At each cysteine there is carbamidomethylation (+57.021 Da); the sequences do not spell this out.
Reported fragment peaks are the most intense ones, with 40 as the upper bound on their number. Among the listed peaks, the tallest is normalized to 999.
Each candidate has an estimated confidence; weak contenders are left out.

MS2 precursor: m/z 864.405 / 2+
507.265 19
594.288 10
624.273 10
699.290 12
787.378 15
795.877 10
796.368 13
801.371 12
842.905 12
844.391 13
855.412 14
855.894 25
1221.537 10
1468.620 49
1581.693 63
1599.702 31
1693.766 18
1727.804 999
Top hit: HQIQSYTCEIDALK with a sodium ion in place of a proton (+21.982 Da); the site is not settled
ID confidence: 40%
Close rivals: anything else, probability 60%
Interpreted peaks:
| m/z | ion |
|---|---|
| 507.265 | b4 |
| 594.288 | b5 |
| 699.290 | b11++ |
| 795.877 | y13++ |
| 855.894 | p-NH3++ |
| 1221.537 | y10 |
| 1468.620 | b12 |
| 1581.693 | b13 |
| 1727.804 | p |

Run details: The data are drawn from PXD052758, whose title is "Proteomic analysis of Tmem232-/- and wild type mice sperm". Sample organism: Mus musculus. Sample conditions: material: sperm from caudal epididymis; time: 8 weeks old; multiplexed genotypes: Tmem232 knockout and wild type. Protein cleavage by trypsin. Recorded on timsTOF Pro. Multiply charged fragments may be listed at their singly charged m/z, since the data were charge-deconvoluted.